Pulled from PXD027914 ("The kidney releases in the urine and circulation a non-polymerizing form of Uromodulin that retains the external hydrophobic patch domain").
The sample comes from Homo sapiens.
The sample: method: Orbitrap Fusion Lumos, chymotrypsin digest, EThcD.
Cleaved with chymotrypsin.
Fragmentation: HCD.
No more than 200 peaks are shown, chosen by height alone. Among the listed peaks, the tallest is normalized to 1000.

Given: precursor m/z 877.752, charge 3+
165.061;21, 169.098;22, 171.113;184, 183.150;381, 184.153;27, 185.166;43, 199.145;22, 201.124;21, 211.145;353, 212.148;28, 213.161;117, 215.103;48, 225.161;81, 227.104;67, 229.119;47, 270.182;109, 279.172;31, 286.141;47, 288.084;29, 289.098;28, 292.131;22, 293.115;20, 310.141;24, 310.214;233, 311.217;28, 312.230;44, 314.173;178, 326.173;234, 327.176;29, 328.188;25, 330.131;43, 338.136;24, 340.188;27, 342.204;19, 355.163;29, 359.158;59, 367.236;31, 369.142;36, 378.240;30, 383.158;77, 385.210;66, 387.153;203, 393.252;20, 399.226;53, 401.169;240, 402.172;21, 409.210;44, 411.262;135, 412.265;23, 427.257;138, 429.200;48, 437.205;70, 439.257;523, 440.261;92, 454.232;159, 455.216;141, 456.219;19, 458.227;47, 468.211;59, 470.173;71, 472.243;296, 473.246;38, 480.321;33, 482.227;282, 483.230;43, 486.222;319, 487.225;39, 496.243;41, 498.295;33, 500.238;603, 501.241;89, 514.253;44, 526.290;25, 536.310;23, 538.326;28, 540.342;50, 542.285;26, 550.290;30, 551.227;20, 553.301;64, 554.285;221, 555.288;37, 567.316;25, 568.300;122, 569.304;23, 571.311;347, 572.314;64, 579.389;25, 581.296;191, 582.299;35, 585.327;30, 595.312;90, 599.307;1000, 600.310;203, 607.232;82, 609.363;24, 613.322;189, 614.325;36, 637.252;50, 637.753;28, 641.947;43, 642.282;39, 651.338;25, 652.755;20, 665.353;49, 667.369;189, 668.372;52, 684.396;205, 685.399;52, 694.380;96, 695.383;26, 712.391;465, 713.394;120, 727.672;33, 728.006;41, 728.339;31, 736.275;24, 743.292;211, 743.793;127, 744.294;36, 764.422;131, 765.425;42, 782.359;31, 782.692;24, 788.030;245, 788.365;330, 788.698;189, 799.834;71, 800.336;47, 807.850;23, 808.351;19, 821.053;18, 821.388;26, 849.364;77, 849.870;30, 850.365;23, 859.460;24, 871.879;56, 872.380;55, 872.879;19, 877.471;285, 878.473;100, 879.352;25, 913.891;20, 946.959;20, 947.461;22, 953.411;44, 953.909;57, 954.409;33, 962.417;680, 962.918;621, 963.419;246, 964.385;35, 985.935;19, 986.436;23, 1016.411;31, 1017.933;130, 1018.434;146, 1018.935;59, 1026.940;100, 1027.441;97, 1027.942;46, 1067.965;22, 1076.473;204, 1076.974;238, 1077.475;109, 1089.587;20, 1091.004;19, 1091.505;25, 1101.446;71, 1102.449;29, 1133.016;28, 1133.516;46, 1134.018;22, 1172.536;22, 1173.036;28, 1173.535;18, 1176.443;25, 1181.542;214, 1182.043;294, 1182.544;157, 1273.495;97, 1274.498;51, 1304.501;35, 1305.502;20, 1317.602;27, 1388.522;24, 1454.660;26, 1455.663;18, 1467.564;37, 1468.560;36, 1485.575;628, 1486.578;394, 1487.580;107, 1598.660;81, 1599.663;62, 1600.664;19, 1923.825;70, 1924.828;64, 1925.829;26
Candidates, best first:
1) GLVPIVEPEVIPDGDHDLEHC[Carbamidomethyl]QY, 99%
Modifications: carbamidomethylation on C21
Formula: C116H175N29O39S
From protein: Fructose-bisphosphate aldolase B (ALDOB, P05062)
Position in protein: 182-204
Protein's organism: Homo sapiens
Measured neutral mass: 2630.234 Da
Cleavage: one end was not made by the enzyme
Marked peaks:
ion	m/z
y2 +QY	310.141
y3 +C[Carbamidomethyl]	470.173
y4 +H	607.232
y5 +E	736.275
y6 +L	849.364
y7 +D	964.385
y8 +H	1101.446
y8²⁺	551.227
y10 +GD	1273.495
y10²⁺	637.252
y11 +D	1388.522
y12 +P	1485.575
y12²⁺	743.292
y13 +I	1598.660
y13²⁺	799.834
y15²⁺ +EV	913.891
y16 +P	1923.825
y16²⁺	962.417
y17²⁺ +E	1026.940
y18²⁺ +V	1076.473
y19²⁺ +I	1133.016
y20²⁺ +P	1181.542
y20³⁺	788.030
y21³⁺ +V	821.053
b2 +GL	171.113
b3 +V	270.182
b4 +P	367.236
b5 +I	480.321
b6 +V	579.389
y2-H2O	292.131
y2-NH3	293.115
y12-H2O	1467.564
y16-H2O²⁺	953.411
y16-NH3²⁺	953.909
y17-H2O²⁺	1017.933
y18-NH3²⁺	1067.965
y20-H2O²⁺	1172.536
DGD internal	288.084
LVP internal	310.214
VEP internal	326.173
IVE internal	342.204
PIVE internal	439.257
VEPE internal	455.216
PIVEP internal	536.310
PEVIPD internal	651.338
PIVEPE internal	665.353
LVP internal 13C	311.217
VEP internal 13C	327.176
PIVE internal 13C	440.261
VEPE internal 13C	456.219
y10²⁺ 13C	637.753
y12²⁺ 13C	743.793
y12²⁺ 13C2	744.294
y20³⁺ 13C	788.365
y20³⁺ 13C2	788.698
y13²⁺ 13C	800.336
y21³⁺ 13C	821.388
y6 13C	850.365
y16-NH3²⁺ 13C	954.409
y16²⁺ 13C	962.918
y16²⁺ 13C2	963.419
y17-H2O²⁺ 13C	1018.434
y17-H2O²⁺ 13C2	1018.935
y17²⁺ 13C	1027.441
y17²⁺ 13C2	1027.942
y18²⁺ 13C	1076.974
y18²⁺ 13C2	1077.475
y8 13C	1102.449
y19²⁺ 13C	1133.516
y19²⁺ 13C2	1134.018
y20-H2O²⁺ 13C	1173.036
y20-H2O²⁺ 13C2	1173.535
y20²⁺ 13C	1182.043
y20²⁺ 13C2	1182.544
y10 13C	1274.498
y12-H2O 13C	1468.560
y12 13C	1486.578
y12 13C2	1487.580
y13 13C	1599.663
y13 13C2	1600.664
y16 13C	1924.828
y16 13C2	1925.829